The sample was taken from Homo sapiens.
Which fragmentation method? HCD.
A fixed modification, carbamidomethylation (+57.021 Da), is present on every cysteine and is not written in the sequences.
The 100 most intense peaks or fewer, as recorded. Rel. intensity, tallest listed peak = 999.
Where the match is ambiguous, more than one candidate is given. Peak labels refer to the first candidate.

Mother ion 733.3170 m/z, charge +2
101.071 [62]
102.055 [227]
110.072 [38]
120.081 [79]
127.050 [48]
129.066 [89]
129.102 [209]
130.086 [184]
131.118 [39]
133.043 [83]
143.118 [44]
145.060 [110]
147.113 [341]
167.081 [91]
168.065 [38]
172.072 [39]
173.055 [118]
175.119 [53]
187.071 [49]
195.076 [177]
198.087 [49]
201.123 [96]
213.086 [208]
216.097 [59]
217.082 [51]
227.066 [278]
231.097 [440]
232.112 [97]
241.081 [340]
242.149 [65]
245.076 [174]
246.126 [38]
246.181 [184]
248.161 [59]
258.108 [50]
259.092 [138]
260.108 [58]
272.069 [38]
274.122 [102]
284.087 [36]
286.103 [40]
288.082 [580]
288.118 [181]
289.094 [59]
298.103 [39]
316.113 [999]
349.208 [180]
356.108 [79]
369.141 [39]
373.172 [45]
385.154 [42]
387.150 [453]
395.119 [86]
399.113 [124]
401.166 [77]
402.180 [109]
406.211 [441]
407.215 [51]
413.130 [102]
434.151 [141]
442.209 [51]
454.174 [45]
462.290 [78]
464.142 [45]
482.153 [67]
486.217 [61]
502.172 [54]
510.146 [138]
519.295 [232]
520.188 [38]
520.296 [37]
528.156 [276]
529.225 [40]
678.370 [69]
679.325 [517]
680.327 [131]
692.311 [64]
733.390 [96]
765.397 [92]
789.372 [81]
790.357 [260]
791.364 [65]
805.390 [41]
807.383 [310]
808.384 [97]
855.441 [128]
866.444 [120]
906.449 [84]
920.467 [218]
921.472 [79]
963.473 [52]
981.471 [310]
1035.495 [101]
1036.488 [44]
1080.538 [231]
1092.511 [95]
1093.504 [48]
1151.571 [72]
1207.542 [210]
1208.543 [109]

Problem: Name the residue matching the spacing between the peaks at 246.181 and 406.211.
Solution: The residue matching the gap of 160.030 is cysteine (C) with carbamidomethylation, residue mass 160.031.

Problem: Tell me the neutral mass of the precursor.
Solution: It is 1464.619 Da, since (m/z − 1.00728) × 2 gives that value.

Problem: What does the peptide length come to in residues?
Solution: The peptide has 12 residues.

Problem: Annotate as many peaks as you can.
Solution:
- 147.11: y1+ +K
- 246.18: y2+ +V
- 406.21: y3+ +C
- 519.30: y4+ +L
- 679.33: y5+ +C
- 807.38: y6+ +Q
- 920.47: y7+ +L
- 1035.50: y8+ +D
- 1092.51: y9+ +G
- 1207.54: y10+ +D
- 259.09: b2+ +EE
- 129.10: y1-H2O+
- 130.09: y1-NH3+
- 790.36: y6-NH3+
- 241.08: b2-H2O+
- 356.11: b3-H2O+
- 413.13: b4-H2O+
- 528.16: b5-H2O+
- 102.06: a1+
- 231.10: a2+
- 288.08: internal-DGD
- 401.17: internal-DGDL
- 402.18: internal-LQC
- 434.15: internal-CLC
- 101.07: imm. Q
- 133.04: imm. C(cam)
- 407.22: y3+ iso1
- 520.30: y4+ iso1
- 680.33: y5+ iso1
- 791.36: y6-NH3+ iso1
- 808.38: y6+ iso1
- 921.47: y7+ iso1
- 1208.54: y10+ iso1

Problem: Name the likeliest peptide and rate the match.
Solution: EEDGDLQCLCVK
How sure: 99%